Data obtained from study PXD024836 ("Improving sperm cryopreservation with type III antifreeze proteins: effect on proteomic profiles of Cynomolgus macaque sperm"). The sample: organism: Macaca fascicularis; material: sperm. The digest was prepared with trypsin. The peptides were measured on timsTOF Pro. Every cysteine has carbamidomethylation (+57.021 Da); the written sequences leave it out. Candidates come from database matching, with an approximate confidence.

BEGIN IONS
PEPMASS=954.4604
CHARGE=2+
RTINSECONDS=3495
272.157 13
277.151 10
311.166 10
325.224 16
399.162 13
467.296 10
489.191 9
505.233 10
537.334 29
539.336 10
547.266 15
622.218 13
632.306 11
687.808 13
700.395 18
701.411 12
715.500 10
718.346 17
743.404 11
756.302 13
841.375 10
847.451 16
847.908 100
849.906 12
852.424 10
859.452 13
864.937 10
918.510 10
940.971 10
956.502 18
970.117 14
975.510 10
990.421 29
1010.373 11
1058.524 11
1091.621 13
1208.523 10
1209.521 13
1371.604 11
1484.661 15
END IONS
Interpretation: NVPILYFAGDDEGIQEK (90%)
PTMs: none | Chemical formula: C86H130N20O29 | Explained intensity: 45% | Cleavages seen: 8 of 16 | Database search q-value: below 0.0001 | Cleavage: one end was not made by the enzyme | Stretches of unproven order: N1-V2, D10-K17
Marked peaks: 990.42 is y9 | 1208.52 is y11 +FA | 1371.60 is y12 +Y | 1484.66 is y13 +L | 847.91 is y15^2+ +PI | 311.17 is b3 +NVP | 537.33 is b5 +IL | 700.40 is b6 +Y | 847.45 is b7 +F | 918.51 is b8 +A | 975.51 is b9 +G | 1209.52 is y11 isotope